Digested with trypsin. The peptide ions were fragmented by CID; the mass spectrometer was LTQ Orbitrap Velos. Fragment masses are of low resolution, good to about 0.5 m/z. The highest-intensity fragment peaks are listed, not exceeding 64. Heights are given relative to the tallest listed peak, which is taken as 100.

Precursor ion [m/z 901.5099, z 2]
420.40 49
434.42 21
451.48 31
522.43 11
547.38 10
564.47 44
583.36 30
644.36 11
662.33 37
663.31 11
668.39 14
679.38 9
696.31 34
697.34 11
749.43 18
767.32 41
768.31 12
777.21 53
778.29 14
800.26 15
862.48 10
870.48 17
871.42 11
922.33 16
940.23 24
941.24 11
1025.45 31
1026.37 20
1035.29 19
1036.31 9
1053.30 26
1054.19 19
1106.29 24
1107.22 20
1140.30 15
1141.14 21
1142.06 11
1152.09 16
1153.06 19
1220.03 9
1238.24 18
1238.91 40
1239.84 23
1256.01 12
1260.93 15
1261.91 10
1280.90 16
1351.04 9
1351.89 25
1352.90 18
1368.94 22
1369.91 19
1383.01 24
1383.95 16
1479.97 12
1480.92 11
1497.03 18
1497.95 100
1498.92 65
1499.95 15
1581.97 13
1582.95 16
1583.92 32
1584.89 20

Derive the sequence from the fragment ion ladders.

Precursor (2+) at m/z 901.5099: neutral mass 1801.005 Da.

y series, read from the C-terminus, starting from water plus a proton (19.018):
y1 451.48: +432.46 = K(+304.21)
y2 522.43: +70.95 = A
y(n) 862.48: +340.05 = a gap, left open
y(n) 1025.45: +162.97 = Y
y(n) 1368.94: +343.49 = a gap, left open
Step from the last y ion to MH+: 433.07 = E with the terminal +304.21

In the b series, reading runs from the N-terminus and begins at a proton (1.007):
b2 547.38: +546.37 = a gap that could be E + L/I, or N + Q, after taking off the terminal +304.21
b3 662.33: +114.95 = D
b4 777.21: +114.88 = D
b(n) 1280.90: +503.69 = a gap that could be A + K(+304.21)
From the last b ion to the whole peptide (MH+ - H2O): 503.10 = a gap that could be A + K(+304.21)

Given the precursor mass, the b ion at 547.38 and the y ion at 1368.94 break bonds that are 113.30 apart: L/I

What the steps support is [iTRAQ8plex]-ELDDY[340.05 Da]AK[iTRAQ8plex]; they leave the rest open. Any L could be I.

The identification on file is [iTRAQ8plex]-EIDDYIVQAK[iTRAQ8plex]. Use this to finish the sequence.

340.05 = IVQ (calculated 340.211)
Peptide mass: 1801.008 Da (calculated).

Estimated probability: 99%
Explained peaks:
* 434.42 = b1 or y1-NH3
* 451.48 = y1
* 522.43 = y2
* 547.38 = b2
* 644.36 = b3-H2O
* 662.33 = b3
* 663.31 = b3 M+1
* 749.43 = y4 or a4
* 777.21 = b4
* 778.29 = b4 M+1
* 862.48 = y5
* 1025.45 = y6
* 1026.37 = y6 M+1
* 1280.90 = b8
* 1351.89 = b9 or y9-NH3
* 1368.94 = y9
* 1369.91 = y9 M+1